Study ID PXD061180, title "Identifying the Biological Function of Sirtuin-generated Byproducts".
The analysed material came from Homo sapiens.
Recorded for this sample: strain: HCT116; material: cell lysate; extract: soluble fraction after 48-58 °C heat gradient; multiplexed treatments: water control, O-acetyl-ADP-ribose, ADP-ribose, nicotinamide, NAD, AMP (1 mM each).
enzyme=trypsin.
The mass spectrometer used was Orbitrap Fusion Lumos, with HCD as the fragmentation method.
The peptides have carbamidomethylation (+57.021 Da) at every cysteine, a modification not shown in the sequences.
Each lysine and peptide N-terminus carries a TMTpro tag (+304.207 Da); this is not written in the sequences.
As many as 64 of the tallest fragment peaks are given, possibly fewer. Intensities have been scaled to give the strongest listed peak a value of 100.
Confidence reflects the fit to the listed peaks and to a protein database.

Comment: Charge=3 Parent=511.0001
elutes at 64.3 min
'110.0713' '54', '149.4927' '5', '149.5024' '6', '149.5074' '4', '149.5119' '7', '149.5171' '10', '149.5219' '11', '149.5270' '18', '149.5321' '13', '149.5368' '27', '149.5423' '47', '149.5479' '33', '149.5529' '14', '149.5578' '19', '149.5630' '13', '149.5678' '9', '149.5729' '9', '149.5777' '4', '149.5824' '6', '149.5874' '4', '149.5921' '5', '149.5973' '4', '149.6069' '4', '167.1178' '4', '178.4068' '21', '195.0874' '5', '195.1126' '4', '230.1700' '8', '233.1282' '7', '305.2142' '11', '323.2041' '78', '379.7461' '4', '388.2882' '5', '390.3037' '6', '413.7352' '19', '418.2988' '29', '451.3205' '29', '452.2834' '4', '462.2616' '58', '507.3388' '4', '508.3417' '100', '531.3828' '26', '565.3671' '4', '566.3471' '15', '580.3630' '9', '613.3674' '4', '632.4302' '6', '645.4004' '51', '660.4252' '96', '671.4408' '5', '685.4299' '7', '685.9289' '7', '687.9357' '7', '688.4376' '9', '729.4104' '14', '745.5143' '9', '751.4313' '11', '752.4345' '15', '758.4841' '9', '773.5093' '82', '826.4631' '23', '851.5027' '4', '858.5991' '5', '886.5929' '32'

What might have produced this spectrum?
LIELIHGK
Assignment confidence: secure, 99%
Other possibilities: none close

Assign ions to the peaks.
{"y(2)": 508.3417, "b(3)": 660.4252, "b(4)": 773.5093, "y(3)^2": 323.2041, "immonium H": 110.0713, "y(3)": 645.4004, "b(5)": 886.5929, "y(1)": 451.3205, "b(1)": 418.2988, "b(2)": 531.3828, "intact tag": 305.2142, "a(4)": 745.5143, "y(4)": 758.4841, "a(1)": 390.3037, "a(3)": 632.4302, "internal-HG": 195.0874, "a(5)": 858.5991, "y(4)^2": 379.7461}

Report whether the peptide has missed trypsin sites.
Zero missed sites.

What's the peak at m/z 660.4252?
The signal at m/z 660.4252 is annotated b(3): the first 3 residues (LIE), charge 1+.

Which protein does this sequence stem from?
Probable helicase senataxin (SETX, Q7Z333), residues 1519 to 1526.